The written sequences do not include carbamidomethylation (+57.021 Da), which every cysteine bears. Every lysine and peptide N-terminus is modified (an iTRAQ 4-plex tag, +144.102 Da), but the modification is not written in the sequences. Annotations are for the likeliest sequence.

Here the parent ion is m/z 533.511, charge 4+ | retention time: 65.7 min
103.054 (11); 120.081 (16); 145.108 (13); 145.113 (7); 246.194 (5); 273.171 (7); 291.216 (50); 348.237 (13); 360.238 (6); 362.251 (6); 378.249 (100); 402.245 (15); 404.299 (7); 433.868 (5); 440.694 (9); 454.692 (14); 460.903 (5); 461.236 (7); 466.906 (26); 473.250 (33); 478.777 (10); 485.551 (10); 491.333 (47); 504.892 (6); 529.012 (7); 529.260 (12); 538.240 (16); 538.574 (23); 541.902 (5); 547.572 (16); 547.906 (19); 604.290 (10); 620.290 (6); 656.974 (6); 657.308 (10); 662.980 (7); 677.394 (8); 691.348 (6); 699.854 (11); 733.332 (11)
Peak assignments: 273.171 -> b1, 291.216 -> y1, 360.238 -> y2-H2O, 378.249 -> y2, 473.250 -> b3, 491.333 -> y3, 529.012 -> parent-H2O++++, 529.260 -> parent-NH3++++, 604.290 -> b4, 691.348 -> y12-NH3++, 699.854 -> y12++, 733.332 -> b5
Suggested sequence: QAEMEGAVQSIQGELSK with a calcium ion in place of two protons (+37.947 Da); the site is not settled
Match probability: 0.40
Measured neutral mass: 2130.015 Da

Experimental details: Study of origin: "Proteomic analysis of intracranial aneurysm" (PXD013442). Sample species: Homo sapiens. Sample details: material: brain vessel tissue; groups in itraq mix: control and three intracranial aneurysm subgroups (pooled). Digestion of the proteins employed trypsin. Fragmentation was carried out by HCD, with LTQ Orbitrap as the instrument.